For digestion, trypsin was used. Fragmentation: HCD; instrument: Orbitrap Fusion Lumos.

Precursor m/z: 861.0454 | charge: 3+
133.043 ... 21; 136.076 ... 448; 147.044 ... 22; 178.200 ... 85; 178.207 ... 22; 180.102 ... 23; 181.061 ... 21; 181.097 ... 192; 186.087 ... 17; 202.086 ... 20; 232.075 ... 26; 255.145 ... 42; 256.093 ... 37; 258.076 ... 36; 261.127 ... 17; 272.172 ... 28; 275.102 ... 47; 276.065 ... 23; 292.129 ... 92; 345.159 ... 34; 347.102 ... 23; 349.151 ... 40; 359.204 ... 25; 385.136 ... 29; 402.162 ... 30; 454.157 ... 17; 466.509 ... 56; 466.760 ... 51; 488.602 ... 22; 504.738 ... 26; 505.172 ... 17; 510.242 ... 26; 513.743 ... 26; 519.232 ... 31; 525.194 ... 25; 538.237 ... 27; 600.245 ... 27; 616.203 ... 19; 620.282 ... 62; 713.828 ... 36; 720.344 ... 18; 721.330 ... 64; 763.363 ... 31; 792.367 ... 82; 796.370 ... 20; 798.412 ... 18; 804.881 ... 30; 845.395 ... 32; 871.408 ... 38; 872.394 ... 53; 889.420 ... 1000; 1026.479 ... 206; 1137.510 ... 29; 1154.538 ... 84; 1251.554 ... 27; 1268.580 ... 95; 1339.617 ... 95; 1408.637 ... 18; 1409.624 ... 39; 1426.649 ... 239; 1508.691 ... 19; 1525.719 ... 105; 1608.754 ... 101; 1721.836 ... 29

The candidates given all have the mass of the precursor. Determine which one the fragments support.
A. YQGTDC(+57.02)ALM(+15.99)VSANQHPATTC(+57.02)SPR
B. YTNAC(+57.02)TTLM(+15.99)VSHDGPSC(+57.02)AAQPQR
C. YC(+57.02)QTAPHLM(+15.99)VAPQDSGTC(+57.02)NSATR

Option A: YQGTDC(+57.02)ALM(+15.99)VSANQHPATTC(+57.02)SPR. Count of matched b and y ions: 18 for A, 0 for B and 0 for C.

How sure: 0.99
Explained peaks: imm(C(cam)) (133.043) | imm(Y) (136.076) | internal QG (186.087) | internal C(+57.02)A (232.075) | y2-NH3 (255.145) | internal LM(+15.99) (261.127) | y2 (272.172) | b2-NH3 (275.102) | internal DC(+57.02) (276.065) | b2 (292.129) | internal C(+57.02)AL (345.159) | internal DC(+57.02)A (347.102) | b3 (349.151) | y3 (359.204) | internal QGTD (402.162) | y9-H2O++ (504.738) | y9++ (513.743) | y4 (519.232) | y5 (620.282) | y13++ (713.828) | y6 (721.330) | y14++ (763.363) | y7 (792.367) | y8-H2O (871.408) | y8-NH3 (872.394) | y8 (889.420) | y9 (1026.479) | y10-NH3 (1137.510) | y10 (1154.538) | y11-NH3 (1251.554) | y11 (1268.580) | y12 (1339.617) | y13-H2O (1408.637) | y13-NH3 (1409.624) | y13 (1426.649) | y14-NH3 (1508.691) | y14 (1525.719) | y15-CH4SO (1608.754) | y16-CH4SO (1721.836)